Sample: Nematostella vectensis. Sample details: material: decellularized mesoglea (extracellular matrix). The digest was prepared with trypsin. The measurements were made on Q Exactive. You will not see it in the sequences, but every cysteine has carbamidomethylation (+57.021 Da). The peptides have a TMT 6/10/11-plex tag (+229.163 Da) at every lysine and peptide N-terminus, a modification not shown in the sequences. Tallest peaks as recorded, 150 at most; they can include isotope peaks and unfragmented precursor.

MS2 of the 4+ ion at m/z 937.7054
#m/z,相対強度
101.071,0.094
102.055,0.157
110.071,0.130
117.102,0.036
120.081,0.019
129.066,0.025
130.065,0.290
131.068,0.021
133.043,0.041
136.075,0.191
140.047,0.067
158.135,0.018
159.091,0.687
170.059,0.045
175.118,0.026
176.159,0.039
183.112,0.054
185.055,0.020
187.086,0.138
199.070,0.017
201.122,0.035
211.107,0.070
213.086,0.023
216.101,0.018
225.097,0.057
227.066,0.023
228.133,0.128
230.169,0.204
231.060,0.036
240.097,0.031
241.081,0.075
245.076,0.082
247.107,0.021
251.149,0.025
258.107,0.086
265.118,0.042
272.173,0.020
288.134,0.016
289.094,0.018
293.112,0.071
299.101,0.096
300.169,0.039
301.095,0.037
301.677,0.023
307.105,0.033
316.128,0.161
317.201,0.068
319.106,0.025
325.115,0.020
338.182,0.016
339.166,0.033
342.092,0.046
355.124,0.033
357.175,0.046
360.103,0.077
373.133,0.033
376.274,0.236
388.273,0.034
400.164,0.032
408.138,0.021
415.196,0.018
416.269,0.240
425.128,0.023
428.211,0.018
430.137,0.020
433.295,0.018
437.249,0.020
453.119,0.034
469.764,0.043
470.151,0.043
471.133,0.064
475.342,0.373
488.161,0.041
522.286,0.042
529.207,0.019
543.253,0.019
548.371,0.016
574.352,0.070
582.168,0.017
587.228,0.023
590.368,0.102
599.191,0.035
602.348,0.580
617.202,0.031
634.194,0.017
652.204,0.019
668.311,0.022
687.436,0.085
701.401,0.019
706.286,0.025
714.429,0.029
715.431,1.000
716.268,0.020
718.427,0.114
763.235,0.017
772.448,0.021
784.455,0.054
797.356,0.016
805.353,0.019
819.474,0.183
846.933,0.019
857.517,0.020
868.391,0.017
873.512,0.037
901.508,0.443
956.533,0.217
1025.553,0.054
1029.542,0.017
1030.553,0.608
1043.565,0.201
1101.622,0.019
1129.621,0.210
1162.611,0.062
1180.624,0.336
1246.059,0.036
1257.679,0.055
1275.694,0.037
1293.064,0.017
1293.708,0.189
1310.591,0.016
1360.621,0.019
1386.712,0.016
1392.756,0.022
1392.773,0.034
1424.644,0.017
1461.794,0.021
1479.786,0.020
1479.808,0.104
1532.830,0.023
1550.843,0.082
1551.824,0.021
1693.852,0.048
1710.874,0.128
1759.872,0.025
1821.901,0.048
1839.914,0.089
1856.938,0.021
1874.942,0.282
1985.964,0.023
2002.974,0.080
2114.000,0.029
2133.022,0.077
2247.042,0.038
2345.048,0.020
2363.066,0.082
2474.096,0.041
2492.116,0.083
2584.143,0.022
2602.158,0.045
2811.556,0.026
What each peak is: imm. Q = 101.07, imm. E = 102.06, imm. H = 110.07, imm. C(cam) = 133.04, imm. Y = 136.08, imm. W = 159.09, HS internal = 225.10, ED-18 internal = 227.07, VQ internal = 228.13, whole tag = 230.17, DD internal = 231.06, QE-18 internal = 240.10, ED internal = 245.08, IH internal = 251.15, QE internal = 258.11, EY-28 internal = 265.12, WI-28 internal = 272.17, WE-28 internal = 288.13, EY internal = 293.11, WI internal = 300.17, CAS-18 internal = 301.10, WE internal = 316.13, b1 = 317.20, CAS internal = 319.11, IHS internal = 338.18, EVQ-18 internal = 339.17, EDD-18 internal = 342.09, QED-18 internal = 355.12, EVQ internal = 357.18, EDD internal = 360.10, QED internal = 373.13, y1 = 376.27, a2 = 388.27, DEY internal = 408.14, WEV internal = 415.20, b2 = 416.27, SVIH internal = 437.25, y6-18(2+) = 469.76, y2 = 475.34, QEDD internal = 488.16, y7(2+) = 522.29, WEVQ internal = 543.25, a3 = 574.35, y3 = 590.37, b3 = 602.35, a4 = 687.44, y4-17 = 701.40, b4 = 715.43, y4 = 718.43, y5 = 819.47, y13-18(2+) = 846.93, a5 = 873.51, b5 = 901.51, y6 = 956.53, y7-18 = 1025.55, b6 = 1030.55, y7 = 1043.57, a7 = 1101.62, b7 = 1129.62, y8-18 = 1162.61, y8 = 1180.62, y19(2+) = 1246.06, b8 = 1257.68, y9-18 = 1275.69, y9 = 1293.71, b9 = 1386.71, y10 = 1392.77, y11-18 = 1461.79, y11 = 1479.81, y12-18 = 1532.83, y12 = 1550.84, y13-17 = 1693.85, y13 = 1710.87, y14-18 = 1821.90, y14 = 1839.91, y15-17 = 1985.96, y15 = 2002.97, y16-18 = 2114.00, y17 = 2247.04, y18-17 = 2345.05, y19-17 = 2474.10, y20-17 = 2602.16
Leading candidate: SVWIWEVQEDDEYECASVIHSHTQDVK 99%
Modifications: only the fixed ones; Formula: C160[13C]8H249N39[15N]2O54S; Monoisotopic mass: 3746.7928 Da; Intensity explained: 78%; Backbone bonds with an ion: 25 of 26; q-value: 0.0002; Measured neutral mass: 3746.792 Da; Residues the ladder does not order: D11-E12